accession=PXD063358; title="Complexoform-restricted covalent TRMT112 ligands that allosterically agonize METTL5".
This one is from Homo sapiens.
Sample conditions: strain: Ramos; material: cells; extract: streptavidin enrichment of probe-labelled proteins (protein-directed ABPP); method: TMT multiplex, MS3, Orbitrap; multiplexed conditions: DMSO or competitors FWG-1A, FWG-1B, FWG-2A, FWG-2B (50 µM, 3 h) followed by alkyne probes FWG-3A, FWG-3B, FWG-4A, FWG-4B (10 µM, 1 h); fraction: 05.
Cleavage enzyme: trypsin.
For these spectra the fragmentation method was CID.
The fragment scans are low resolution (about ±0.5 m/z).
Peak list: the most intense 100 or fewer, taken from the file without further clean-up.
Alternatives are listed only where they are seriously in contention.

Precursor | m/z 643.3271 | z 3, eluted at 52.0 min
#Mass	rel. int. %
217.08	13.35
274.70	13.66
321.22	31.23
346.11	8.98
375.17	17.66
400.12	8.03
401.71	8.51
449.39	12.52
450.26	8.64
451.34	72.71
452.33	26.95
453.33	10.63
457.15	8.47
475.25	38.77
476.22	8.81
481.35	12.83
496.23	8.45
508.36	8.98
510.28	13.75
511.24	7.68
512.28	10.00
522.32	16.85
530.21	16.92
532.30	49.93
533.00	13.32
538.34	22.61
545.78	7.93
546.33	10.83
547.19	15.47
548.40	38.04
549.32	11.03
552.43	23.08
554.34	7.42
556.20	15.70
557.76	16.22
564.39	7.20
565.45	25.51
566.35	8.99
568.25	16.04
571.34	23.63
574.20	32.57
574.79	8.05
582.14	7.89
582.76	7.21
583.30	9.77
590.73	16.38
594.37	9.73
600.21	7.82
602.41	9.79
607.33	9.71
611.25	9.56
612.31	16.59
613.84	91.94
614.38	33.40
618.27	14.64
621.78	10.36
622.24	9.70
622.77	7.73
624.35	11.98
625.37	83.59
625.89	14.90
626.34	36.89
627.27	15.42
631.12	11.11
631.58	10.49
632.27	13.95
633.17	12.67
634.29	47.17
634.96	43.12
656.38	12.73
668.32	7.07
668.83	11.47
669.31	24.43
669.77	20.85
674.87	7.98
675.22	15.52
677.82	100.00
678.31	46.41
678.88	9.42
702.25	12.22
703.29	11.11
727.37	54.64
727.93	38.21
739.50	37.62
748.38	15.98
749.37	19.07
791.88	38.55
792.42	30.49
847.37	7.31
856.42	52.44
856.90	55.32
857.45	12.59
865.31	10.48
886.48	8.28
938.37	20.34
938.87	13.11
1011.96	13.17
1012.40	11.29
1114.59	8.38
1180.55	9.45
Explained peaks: 451.34 = y1; 552.43 = y2; 532.30 = y6²⁺; 613.84 = y7²⁺; 677.82 = y8²⁺; 727.37 = y9²⁺; 791.88 = y10²⁺; 856.90 = y11²⁺; 217.08 = b2; 346.11 = b3; 475.25 = b4; 574.20 = b5; 702.25 = b6; 865.31 = b7; 632.27 = b10²⁺; 739.50 = b12²⁺; 457.15 = b4-H2O; 556.20 = b5-H2O; 452.33 = y1+i; 476.22 = b4+i
Call: SEEEVQYNFHITK(tmtpro)
Confidence: 99%
Alternative assignments: nothing close
PTMs: a TMTpro tag on K13; Monoisotopic mass: 1926.9648 Da; Error: -2.8 ppm; Bonds covered: 9 of 12; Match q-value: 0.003; Protein match: Helicase POLQ-like (HELQ, Q8TDG4); Species: Homo sapiens; Order taken from the database: S1-E2, N8-H10